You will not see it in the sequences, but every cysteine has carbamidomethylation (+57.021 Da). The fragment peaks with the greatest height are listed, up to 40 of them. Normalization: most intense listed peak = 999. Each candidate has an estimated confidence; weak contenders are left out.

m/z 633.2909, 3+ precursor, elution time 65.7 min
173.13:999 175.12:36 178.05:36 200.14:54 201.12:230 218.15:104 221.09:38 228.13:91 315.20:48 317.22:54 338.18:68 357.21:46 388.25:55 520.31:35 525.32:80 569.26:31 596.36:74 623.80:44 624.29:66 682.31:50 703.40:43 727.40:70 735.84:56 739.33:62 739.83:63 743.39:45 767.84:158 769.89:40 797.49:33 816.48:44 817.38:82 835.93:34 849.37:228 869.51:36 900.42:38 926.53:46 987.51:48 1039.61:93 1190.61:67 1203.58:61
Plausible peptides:
1) TVYGGGCSEMLM[Oxidation]AHAVAK (more likely than not, 75%)
2) TVYGGGCSEM[Oxidation]LMAHAVAK (less likely, 20%)
From protein: T-complex protein 1 subunit beta (Cct2, G3HZ42) | Residues: 406-423 | Species: Cricetulus griseus
Explained peaks, assuming the first:
- a2, 173.13
- y2-18, 200.14
- b2, 201.12
- y2, 218.15
- internal YG, 221.09
- y3, 317.22
- y4, 388.25
- y5, 525.32
- y6, 596.36
- y12^2, 682.31
- y15-64^2, 735.84
- y14^2, 739.33
- y14^2+i, 739.83
- y7, 743.39
- y15^2, 767.84
- y16-64^2, 817.38
- y16^2, 849.37
- y9, 987.51
- y11, 1203.58

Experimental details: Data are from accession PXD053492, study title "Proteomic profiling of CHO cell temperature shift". This one is from Cricetulus griseus. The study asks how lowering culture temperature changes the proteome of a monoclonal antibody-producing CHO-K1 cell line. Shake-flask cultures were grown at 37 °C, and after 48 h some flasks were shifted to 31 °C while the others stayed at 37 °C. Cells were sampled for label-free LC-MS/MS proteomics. The sample: strain: CHO-K1 (monoclonal antibody producing); material: cells; medium: SFM-II; treatment: temperature shift to 31 °C. The proteins underwent trypsin digestion. Instrument used: Orbitrap Eclipse. Fragmentation used: HCD.